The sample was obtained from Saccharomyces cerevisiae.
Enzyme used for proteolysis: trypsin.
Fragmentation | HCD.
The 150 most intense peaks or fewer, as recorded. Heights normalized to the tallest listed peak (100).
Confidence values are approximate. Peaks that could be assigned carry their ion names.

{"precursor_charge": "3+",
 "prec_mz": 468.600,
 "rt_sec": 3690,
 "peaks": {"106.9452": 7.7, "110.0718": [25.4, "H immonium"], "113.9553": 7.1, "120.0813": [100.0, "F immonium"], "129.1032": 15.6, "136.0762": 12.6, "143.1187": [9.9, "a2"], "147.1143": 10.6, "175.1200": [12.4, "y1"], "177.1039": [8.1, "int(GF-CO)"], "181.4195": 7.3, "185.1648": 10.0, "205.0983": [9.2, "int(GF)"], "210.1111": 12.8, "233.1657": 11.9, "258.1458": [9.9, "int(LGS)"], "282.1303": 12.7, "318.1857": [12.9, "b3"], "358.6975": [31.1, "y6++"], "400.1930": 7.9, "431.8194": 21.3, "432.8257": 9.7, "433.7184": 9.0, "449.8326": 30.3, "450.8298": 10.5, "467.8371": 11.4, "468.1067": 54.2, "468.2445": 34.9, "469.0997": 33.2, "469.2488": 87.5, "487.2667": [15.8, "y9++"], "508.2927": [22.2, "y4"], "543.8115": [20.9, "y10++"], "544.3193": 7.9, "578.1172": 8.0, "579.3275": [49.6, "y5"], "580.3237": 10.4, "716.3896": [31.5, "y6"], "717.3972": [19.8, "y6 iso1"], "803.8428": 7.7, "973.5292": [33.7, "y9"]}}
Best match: LGFLGSLHASVFR (0.99)
Explained intensity: 48%; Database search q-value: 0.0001; Protein match: Translation factor GUF1, mitochondrial (GUF1, P46943); Position in protein: 385-397; Protein's organism: Saccharomyces cerevisiae; Neutral mass: 1402.778 Da; Order not fixed by the main ion series: L1-F3, G5-L7, S10-F12